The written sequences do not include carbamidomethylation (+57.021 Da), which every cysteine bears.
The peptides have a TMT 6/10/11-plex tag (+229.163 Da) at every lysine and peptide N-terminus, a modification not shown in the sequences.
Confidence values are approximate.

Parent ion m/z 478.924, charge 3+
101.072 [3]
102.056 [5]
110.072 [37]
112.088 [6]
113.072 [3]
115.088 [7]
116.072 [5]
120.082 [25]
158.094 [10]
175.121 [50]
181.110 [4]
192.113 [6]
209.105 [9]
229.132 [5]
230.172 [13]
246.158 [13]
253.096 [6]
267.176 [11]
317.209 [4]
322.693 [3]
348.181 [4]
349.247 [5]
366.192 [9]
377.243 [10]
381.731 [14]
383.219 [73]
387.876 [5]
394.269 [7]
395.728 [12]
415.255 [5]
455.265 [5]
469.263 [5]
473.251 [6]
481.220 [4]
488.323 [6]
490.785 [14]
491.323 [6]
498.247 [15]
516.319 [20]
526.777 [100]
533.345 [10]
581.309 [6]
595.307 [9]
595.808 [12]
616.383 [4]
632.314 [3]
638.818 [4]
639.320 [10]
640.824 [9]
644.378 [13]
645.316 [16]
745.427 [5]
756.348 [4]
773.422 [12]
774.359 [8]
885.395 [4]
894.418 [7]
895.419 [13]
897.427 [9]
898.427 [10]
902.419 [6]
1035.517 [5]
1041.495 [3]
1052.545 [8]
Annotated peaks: y1 +R at 175.121, y2 +A at 246.158, y3 +H at 383.219, y3 2+ at 192.113, y4 +D at 498.247, y5 +F at 645.316, y6 +E at 774.359, y7 +Q at 902.419, b1 +F at 377.243, b2 +R at 533.345, b2 2+ at 267.176, b4 2+ +QE at 395.728, b5 2+ +F at 469.263, b6 +D at 1052.545, b6 2+ at 526.777, b7 2+ +H at 595.307, y1-NH3 at 158.094, y2-NH3 at 229.132, y3-NH3 at 366.192, y4-NH3 at 481.220, y6-H2O at 756.348, y7-NH3 at 885.395, y8-NH3 at 1041.495, b2-NH3 at 516.319, b3-NH3 at 644.378, b3-NH3 2+ at 322.693, b4-NH3 at 773.422, b6-NH3 at 1035.517, a1 at 349.247, prec-NH3 3+ at 473.251, internal-HA-CO at 181.110, internal-HA at 209.105, internal-DH at 253.096, imm Q at 101.072, imm E at 102.056, imm H at 110.072, imm R-NH3 at 112.088, imm F at 120.082, intact tag at 230.172, b7 2+ isotope at 595.808
Rank 1: FRQEFDHAR [almost certain, 99%]
Modifications: only the fixed ones | Molecular formula: C61[13C]4H96N19[15N]O17 | Bond coverage: 8 of 8 | Source protein: PDZ domain-containing protein (Dhaf_3382, B8G2Q0) | Residues: 302-310 | Organism: Desulfitobacterium hafniense | Neutral mass: 1433.750 Da | Order not fixed by the main ion series: none

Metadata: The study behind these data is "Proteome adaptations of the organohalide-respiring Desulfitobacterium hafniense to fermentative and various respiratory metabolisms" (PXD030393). The sample under study is from Desulfitobacterium hafniense DCB-2. Recorded for this sample: strain: DCB-2; material: cells; extract: OFF-Gel peptide fraction; fraction: 10. Proteolysis was carried out with trypsin. Recorded with HCD fragmentation (instrument: Orbitrap Fusion Lumos).